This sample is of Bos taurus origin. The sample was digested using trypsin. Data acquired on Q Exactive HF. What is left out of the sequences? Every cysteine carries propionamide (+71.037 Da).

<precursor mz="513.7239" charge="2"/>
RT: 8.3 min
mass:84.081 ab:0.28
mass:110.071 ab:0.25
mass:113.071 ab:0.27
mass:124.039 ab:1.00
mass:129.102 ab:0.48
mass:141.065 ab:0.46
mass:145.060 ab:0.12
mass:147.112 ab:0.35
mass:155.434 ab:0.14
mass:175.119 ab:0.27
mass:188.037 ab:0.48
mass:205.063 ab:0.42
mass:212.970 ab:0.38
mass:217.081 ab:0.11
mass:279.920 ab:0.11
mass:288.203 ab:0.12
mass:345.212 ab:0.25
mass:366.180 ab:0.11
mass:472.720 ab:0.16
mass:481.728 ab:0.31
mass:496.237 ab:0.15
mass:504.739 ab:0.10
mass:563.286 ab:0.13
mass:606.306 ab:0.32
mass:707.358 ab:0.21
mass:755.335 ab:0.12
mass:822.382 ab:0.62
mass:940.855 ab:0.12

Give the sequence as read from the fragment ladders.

The precursor m/z of 513.7239 at charge 2+ translates to a neutral mass of 1025.433 Da.

y series, reading in from the C-terminus, initial value water plus a proton (19.018):
y1 147.112: +128.094 = K
y3 345.212: +198.100 = a gap that could be P + T
y ion 606.306: +261.094 = a gap that could be C(+71.04) + S, or F + N, or M(+15.99) + N
y ion 707.358: +101.052 = T
y ion 822.382: +115.024 = D
Going from the last y ion to the whole peptide (MH+): 204.06 = a gap that could be G + M(+15.99)

These steps get as far as [gap 204.06]DT[gap 261.094][gap 198.100]K, leaving the gaps open.

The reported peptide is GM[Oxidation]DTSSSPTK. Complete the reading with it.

- GM[Oxidation]: calculated 204.057, observed 204.06
- SSS: calculated 261.096, observed 261.094
- PT: calculated 198.100, observed 198.100
The peptide's calculated mass is 1025.434 Da.

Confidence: firm, 99%
Peak assignments: 84.081: imm(K-NH3); 129.102: y1-H2O; 141.065: b2-CH4SO; 147.112: y1; 205.063: b2; 345.212: y3; 481.728: precursor-CH4SO^2; 606.306: y6; 707.358: y7; 822.382: y8